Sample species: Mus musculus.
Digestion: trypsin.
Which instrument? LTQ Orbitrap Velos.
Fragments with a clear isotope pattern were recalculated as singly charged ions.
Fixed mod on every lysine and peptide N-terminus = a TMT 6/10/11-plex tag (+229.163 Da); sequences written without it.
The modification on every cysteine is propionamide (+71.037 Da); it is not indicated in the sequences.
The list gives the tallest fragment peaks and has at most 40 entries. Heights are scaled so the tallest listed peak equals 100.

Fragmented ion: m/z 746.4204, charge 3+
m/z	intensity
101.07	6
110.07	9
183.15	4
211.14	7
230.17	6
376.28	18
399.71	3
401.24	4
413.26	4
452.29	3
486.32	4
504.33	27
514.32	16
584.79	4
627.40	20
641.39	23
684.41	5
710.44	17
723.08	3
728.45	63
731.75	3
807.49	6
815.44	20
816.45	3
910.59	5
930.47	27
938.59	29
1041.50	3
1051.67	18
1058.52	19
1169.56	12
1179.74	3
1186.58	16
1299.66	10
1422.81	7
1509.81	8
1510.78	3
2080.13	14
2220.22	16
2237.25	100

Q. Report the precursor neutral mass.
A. 2236.239 Da. Working: subtract the proton mass 1.00728 from the m/z, then multiply by 3.

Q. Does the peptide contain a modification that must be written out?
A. None.

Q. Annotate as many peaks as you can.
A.
* 101.07 = Imm-Q
* 110.07 = Imm-H
* 183.15 = int PL-CO
* 211.14 = int PL
* 230.17 = tag ion
* 376.28 = y1
* 399.71 = y4-NH3 2+
* 401.24 = b2
* 452.29 = int PLLQ
* 486.32 = a3
* 504.33 = y2
* 514.32 = b3
* 584.79 = y7-H2O 2+
* 627.40 = b4
* 641.39 = y3
* 710.44 = b5-H2O
* 728.45 = b5
* 807.49 = b6-H2O
* 815.44 = y4
* 910.59 = a7
* 930.47 = y5
* 938.59 = b7
* 1041.50 = y6-NH3
* 1051.67 = b8
* 1058.52 = y6
* 1169.56 = y7-NH3
* 1179.74 = b9
* 1186.58 = y7
* 1299.66 = y8
* 1422.81 = b11
* 1509.81 = y10
* 2237.25 = precursor

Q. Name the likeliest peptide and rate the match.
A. GNILTPLLQQDCHQK - 0.99